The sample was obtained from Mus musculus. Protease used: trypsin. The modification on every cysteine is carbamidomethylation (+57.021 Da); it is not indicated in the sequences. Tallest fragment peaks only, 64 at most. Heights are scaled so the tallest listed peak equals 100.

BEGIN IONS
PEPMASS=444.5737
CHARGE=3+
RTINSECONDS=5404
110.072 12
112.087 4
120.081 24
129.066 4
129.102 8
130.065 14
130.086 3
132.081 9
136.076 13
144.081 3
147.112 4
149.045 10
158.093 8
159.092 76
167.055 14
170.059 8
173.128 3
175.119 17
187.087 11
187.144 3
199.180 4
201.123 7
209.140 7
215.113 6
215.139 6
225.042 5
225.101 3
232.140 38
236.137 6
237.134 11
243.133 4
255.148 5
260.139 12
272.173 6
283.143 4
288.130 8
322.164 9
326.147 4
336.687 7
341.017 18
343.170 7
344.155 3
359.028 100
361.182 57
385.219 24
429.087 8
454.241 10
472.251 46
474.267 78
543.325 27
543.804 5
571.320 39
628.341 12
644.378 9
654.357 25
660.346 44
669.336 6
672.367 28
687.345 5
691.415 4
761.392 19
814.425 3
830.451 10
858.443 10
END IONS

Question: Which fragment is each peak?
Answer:
175.119,y1
232.140,y2
361.182,y3
474.267,y4
660.346,y5
761.392,y6
385.219,b3
472.251,b4
571.320,b5
672.367,b6
336.687,b6++
858.443,b7
158.093,y1-NH3
215.113,y2-NH3
343.170,y3-H2O
344.155,y3-NH3
322.164,y5-NH3++
454.241,b4-H2O
654.357,b6-H2O
543.325,a5
830.451,a7
173.128,int. VT-CO
201.123,int. VT
215.139,int. LE-CO
243.133,int. LE
112.087,Imm-R-NH3
159.092,Imm-W

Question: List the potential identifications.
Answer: RLDSVTWLEGR - confident

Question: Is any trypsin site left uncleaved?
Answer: The count is 1, after R1.